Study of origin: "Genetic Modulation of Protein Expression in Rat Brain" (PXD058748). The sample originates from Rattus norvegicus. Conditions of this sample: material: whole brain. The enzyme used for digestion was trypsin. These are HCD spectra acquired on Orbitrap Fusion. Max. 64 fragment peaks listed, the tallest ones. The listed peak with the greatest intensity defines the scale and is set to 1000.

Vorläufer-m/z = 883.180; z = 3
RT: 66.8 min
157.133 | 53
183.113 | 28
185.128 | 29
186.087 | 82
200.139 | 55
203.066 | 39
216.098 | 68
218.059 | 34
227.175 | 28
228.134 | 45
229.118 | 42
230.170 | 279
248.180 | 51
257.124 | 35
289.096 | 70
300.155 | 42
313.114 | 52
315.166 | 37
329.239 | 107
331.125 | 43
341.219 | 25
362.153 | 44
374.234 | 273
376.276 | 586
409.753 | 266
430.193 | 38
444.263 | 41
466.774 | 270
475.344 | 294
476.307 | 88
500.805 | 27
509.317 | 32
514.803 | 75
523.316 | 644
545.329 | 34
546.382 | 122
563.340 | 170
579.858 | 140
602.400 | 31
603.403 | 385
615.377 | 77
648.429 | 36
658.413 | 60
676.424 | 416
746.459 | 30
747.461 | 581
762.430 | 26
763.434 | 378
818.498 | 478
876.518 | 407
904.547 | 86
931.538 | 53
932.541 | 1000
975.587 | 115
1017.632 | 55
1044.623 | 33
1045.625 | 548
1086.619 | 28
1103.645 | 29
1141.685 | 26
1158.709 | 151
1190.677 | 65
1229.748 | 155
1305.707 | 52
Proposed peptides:
- [TMT6plex]-VFSLAANLIAIDSQVLC[Carbamidomethyl]GAVK[TMT6plex]	0.99
Theoretical neutral mass: 2646.5184 Da
Matched intensity: 78%
Backbone bonds with an ion: 20 of 20
From protein: Complement C3 (C3, A6KQR3)
Position in protein: 1085-1105
Protein's organism: Rattus norvegicus
Order taken from the database: none
Assignments:
376.276 → y1
475.344 → y2
546.382 → y3
603.403 → y4
763.434 → y5
876.518 → y6
975.587 → y7
1103.645 → y8
1190.677 → y9
1305.707 → y10
1086.619 → y19++
329.239 → b1
476.307 → b2
563.340 → b3
676.424 → b4
747.461 → b5
818.498 → b6
932.541 → b7
1045.625 → b8
1158.709 → b9
1229.748 → b10
545.329 → b3-H2O
658.413 → b4-H2O
1141.685 → b9-NH3
648.429 → a4
904.547 → a7
1017.632 → a8
157.133 → internal-LA-CO
185.128 → internal-LA
186.087 → internal-AN
200.139 → internal-NL-CO
203.066 → internal-DS
216.098 → internal-SQ
218.059 → internal-C[Carbamidomethyl]G
227.175 → internal-LI
228.134 → internal-NL
229.118 → internal-ID
257.124 → internal-AAN
289.096 → internal-C[Carbamidomethyl]GA
300.155 → internal-AID
313.114 → internal-DSQ-H2O
315.166 → internal-SQV
331.125 → internal-DSQ
341.219 → internal-NLI
430.193 → internal-DSQV
230.170 → cleaved tag